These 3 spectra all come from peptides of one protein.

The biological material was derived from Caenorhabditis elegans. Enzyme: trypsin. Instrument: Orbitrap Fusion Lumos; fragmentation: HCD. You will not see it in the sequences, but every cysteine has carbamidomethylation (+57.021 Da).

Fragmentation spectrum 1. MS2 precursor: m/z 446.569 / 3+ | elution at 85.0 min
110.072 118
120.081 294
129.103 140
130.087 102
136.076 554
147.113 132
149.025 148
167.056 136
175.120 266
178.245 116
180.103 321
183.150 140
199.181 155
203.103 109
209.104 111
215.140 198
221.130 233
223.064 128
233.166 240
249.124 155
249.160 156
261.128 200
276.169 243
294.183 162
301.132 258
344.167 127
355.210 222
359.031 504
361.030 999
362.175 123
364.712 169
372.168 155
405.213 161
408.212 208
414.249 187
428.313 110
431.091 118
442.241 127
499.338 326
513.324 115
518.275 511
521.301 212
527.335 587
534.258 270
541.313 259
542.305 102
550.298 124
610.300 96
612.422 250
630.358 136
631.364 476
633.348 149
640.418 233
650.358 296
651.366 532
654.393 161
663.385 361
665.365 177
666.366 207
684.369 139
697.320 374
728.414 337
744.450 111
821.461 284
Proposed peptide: LM[Oxidation]TFTPIYHAK (0.99)
Matched peaks: 136.076 imm Y, 518.275 y4, 631.364 y5, 728.414 y6, 120.081 imm F, 355.210 y3, 261.128 b2, 364.712 y6^2, 372.168 internal-YHA, 129.103 y1-18, 147.113 y1, 344.167 b3-18, 362.175 b3, 110.072 imm H, 130.087 y1-17, 610.300 b5
Further peaks fit a co-eluting peptide: RISGLIYEETR, charge 3, m/z 446.25; its peaks: 175.120 y1, 276.169 y2, 405.213 y3, 414.249 b4, 527.335 b5, 534.258 y4, 640.418 b6, 697.320 y5

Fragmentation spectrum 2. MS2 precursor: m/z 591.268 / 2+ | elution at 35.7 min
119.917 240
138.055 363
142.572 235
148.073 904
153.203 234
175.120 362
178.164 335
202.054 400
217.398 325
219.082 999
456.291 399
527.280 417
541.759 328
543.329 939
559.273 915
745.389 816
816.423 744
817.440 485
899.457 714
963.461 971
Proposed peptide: AM[Oxidation]M[Oxidation]ASDSPAIR (0.99)
Matched peaks: 219.082 b2, 963.461 y9, 543.329 y5, 559.273 prec-64^2, 745.389 y7, 816.423 y8, 899.457 y9-64, 456.291 y4, 175.120 y1

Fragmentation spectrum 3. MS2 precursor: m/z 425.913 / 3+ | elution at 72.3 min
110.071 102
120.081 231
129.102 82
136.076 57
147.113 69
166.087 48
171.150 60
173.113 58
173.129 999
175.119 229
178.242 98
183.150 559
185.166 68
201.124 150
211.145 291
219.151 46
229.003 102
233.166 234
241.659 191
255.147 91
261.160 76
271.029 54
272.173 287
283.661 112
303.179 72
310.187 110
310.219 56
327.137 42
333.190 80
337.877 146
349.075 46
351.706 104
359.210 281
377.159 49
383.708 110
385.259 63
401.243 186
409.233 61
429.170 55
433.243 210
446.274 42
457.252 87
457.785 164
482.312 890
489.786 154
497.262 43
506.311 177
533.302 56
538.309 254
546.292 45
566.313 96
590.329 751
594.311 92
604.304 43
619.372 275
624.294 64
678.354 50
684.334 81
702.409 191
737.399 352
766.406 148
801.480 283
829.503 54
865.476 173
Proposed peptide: SLPIVM[Oxidation]HPLPR (0.99)
Matched peaks: 173.129 a2, 482.312 y4, 183.150 internal-LP-28, 211.145 internal-LP, 272.173 y2, 801.480 y7-64, 359.210 y9^3, 619.372 y5, 538.309 y9^2, 175.119 y1, 433.243 y7^2, 702.409 y6-64, 241.659 y4^2, 401.243 y7-64^2, 506.311 y9-64^2, 865.476 y7, 457.785 y8-64^2, 489.786 y8^2, 201.124 b2, 766.406 y6, 383.708 y6^2, 310.187 y5^2, 351.706 y6-64^2, 110.071 imm H, 594.311 internal-PIVM[Oxidation]H, 255.147 y2-17, 457.252 internal-PIVM[Oxidation], 385.259 y3

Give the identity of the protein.
Multifunctional protein pyr-1 (pyr-1, Q18990).